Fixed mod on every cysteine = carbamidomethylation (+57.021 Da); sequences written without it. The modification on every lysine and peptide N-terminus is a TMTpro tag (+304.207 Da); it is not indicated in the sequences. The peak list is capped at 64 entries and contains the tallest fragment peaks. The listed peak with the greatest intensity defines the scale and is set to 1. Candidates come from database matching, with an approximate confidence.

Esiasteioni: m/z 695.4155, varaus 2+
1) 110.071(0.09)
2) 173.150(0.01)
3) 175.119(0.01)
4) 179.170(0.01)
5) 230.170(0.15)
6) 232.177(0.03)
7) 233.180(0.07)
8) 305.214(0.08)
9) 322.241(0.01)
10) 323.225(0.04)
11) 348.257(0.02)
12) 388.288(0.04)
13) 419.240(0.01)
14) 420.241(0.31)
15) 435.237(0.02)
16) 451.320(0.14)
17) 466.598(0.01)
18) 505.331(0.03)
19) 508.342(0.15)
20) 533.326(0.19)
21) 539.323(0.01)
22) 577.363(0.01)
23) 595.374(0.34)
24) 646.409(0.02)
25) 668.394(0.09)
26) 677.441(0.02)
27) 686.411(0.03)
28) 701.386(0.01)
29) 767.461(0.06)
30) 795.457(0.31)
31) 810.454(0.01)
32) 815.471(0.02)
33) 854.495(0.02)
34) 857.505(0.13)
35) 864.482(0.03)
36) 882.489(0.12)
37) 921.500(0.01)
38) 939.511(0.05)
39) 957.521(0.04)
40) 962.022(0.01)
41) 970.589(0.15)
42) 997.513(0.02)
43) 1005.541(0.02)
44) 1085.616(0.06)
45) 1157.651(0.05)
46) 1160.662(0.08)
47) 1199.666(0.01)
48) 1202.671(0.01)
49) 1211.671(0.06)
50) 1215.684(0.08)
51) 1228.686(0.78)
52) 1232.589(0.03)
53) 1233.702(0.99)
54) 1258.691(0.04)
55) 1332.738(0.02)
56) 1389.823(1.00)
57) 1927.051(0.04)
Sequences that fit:
1. DLYVSGK, 98%
Modifications: only the fixed ones
Elemental formula: C51[13C]14H106N10[15N]4O18
Precursor error: +0.3 ppm
Intensity explained: 52%
Cleavages seen: 5 of 6
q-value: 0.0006
Measured neutral mass: 1388.816 Da
Peak annotations:
mz,ion
305.214,whole tag
420.241,b1
451.320,y1
505.331,a2
508.342,y2
533.326,b2
577.363,y3-H2O
595.374,y3
668.394,a3
686.411,p-H2O++
767.461,a4
795.457,b4
854.495,a5
857.505,y5
864.482,b5-H2O
882.489,b5
921.500,b6-H2O
939.511,b6
970.589,y6
1389.823,p

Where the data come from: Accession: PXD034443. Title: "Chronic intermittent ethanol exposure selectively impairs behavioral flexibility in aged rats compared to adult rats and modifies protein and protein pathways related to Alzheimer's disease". Organism(s): Rattus norvegicus. Recorded for this sample: material: hippocampus; time: young adult (8 weeks old at start); tmt mix: ethanol gavage and water gavage rats; fraction: 5. The protease here was trypsin. Acquired on Q Exactive HF.